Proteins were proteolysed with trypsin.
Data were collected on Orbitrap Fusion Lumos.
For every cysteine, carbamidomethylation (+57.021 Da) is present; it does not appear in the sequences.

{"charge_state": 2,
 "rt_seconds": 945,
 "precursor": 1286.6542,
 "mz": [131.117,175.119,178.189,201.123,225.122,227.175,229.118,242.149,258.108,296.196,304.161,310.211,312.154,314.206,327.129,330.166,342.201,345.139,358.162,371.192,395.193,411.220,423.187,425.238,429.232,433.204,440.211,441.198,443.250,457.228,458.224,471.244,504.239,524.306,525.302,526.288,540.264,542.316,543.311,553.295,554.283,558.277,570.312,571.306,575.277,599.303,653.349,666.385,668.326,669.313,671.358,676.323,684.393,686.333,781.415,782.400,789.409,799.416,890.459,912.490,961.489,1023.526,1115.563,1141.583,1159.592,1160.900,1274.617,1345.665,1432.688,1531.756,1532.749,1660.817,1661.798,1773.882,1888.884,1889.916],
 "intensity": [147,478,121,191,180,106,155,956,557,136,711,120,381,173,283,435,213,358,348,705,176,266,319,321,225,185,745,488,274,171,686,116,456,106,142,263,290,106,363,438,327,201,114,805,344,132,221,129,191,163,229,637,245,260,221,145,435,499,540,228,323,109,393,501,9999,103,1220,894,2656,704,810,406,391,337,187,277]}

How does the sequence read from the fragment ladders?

Precursor m/z = 1286.6542, charge = 2+, neutral mass = 2571.294 Da.

y series read C-terminus first; origin at water plus a proton (19.018):
y1 175.119: +156.101 = R
y2 304.161: +129.042 = E
y3 433.204: +129.043 = E
y4 504.239: +71.035 = A
y5 575.277: +71.038 = A
y6 676.323: +101.046 = T
y7 789.409: +113.086 = L/I
y8 890.459: +101.050 = T
y9 961.489: +71.030 = A
y11 1159.592: +198.103 = a gap that may be P + T (this step gives no order)
y12 1274.617: +115.025 = D
y13 1345.665: +71.048 = A
y14 1432.688: +87.023 = S
y15 1531.756: +99.068 = V
y17 1773.882: +242.126 = a gap that may be E + L/I, or K + N (this step gives no order)
The whole peptide (MH+) lies 798.42 above the last y ion, matching residues not identified by this step

b ions, from the N-terminus, starting at a proton (1.007):
b2 242.149: +241.142 = a gap that may be L/I + Q (this step gives no order)
b3 371.192: +129.043 = E
b4 458.224: +87.032 = S
b5 571.306: +113.082 = L/I
b6 684.393: +113.087 = L/I
b7 799.416: +115.023 = D

These steps get as far as <241.142>ESLLD<242.126>VSAD<198.103>ATLTAAEER, leaving the gaps open. L = Leu or Ile.

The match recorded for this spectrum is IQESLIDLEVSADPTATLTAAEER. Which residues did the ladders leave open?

The gap of 241.142 is IQ, calculated 241.143.
The gap of 242.126 is LE, calculated 242.127.
The gap of 198.103 is PT, calculated 198.100.
The whole peptide comes to 2571.292 Da, against 2571.294 measured.

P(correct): 0.99
Fragment assignments: 1159.592 y11, 1432.688 y14, 1274.617 y12, 242.149 b2, 1345.665 y13, 1532.749 y15 13C, 571.306 b5, 440.211 b4-H2O, 304.161 y2, 371.192 b3, 1531.756 y15, 458.224 b4, 676.323 y6, 258.108 internal QE, 890.459 y8, 1141.583 y11-H2O, 799.416 b7, 441.198 b4-NH3, 175.119 y1, 504.239 y4, 553.295 b5-H2O, 330.166 internal ESL, 789.409 y7, 312.154 internal ESL-H2O, 543.311 a5, 345.139 internal QES, 358.162 internal DLE, 575.277 y5, 1773.882 y17, 554.283 b5-NH3, 961.489 y9, 327.129 internal QES-H2O, 443.250 internal ESLI, 684.393 b6, 429.232 internal SLID, 781.415 b7-H2O, 342.201 internal LID, 201.123 internal SL, 433.204 y3, 225.122 b2-NH3, 314.206 internal SLI, 457.228 internal DLEV, 229.118 internal ID, 782.400 b7-NH3, 296.196 internal SLI-H2O, 666.385 b6-H2O, 471.244 internal IDLE, 1023.526 b9-H2O, 227.175 internal LI